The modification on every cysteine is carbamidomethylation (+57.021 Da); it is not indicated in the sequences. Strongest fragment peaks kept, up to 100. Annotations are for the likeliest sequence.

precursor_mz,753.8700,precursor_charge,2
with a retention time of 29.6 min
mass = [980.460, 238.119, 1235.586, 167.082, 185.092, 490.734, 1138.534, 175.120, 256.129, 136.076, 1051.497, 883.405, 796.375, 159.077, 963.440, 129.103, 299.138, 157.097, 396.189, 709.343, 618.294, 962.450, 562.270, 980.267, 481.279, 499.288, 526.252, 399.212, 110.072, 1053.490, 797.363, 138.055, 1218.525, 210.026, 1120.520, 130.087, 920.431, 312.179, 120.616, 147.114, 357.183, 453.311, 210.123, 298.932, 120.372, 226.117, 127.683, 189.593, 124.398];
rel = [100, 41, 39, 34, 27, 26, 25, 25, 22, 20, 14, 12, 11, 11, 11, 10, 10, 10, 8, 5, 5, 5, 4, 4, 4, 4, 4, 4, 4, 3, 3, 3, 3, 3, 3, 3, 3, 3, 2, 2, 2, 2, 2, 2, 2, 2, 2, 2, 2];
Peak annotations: y8 at 980.460 | int PSA-H2O at 238.119 | y11 at 1235.586 | int PS-H2O at 167.082 | int PS at 185.092 | y8²⁺ at 490.734 | y10 at 1138.534 | y1 at 175.120 | int PSA at 256.129 | immonium Y at 136.076 | y9 at 1051.497 | y7 at 883.405 | y6 at 796.375 | b2 at 159.077 | y8-NH3 at 963.440 | int PS-CO at 157.097 | y5 at 709.343 | y11²⁺ at 618.294 | y8-H2O at 962.450 | y4 at 562.270 | y9²⁺ at 526.252 | y3 at 399.212 | immonium H at 110.072 | y10-H2O at 1120.520 | y2 at 312.179
Proposed peptides:
1) TGIPSAPSSFYSHR | 99%
PTMs: none
Precursor error: -0.6 ppm
Intensity explained: 85%
Protein match: Centrosome-associated protein ALMS1 (ALMS1, Q8TCU4)
Organism: Homo sapiens
Residues whose order the peaks leave open: T1-G2

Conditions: The sample was prepared from Homo sapiens. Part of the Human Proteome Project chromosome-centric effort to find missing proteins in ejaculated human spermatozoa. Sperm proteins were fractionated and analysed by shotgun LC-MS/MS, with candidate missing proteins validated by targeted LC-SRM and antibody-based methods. The protease here was trypsin. How were the ions fragmented? By HCD.